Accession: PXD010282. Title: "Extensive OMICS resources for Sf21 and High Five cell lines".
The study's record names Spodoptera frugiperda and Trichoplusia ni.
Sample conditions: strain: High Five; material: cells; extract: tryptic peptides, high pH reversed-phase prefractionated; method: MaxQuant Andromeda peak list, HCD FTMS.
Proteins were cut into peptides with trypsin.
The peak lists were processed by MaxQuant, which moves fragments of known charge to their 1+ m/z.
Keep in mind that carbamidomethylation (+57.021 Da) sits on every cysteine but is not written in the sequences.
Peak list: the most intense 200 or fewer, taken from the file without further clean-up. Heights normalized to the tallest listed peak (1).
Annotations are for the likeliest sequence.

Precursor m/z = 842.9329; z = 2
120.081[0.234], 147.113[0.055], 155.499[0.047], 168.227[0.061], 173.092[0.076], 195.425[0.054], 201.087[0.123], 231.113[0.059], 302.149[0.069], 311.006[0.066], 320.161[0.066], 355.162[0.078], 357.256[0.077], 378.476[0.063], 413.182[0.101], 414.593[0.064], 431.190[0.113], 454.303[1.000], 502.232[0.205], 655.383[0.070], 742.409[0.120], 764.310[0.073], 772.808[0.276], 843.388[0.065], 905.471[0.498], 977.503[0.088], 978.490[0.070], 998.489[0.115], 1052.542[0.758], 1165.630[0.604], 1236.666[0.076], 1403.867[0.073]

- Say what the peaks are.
  454.303 → y4+
1052.542 → y9+
1165.630 → y10+
905.471 → y8+
120.081 → F immonium
502.232 → b5-H2O+
201.087 → b2+
742.409 → y7+
431.190 → b4-H2O+
173.092 → a2+
1236.666 → y11+
655.383 → y6+
320.161 → a3+
147.113 → y1+

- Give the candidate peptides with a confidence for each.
  EAFTALFYSSNPPLK (0.99)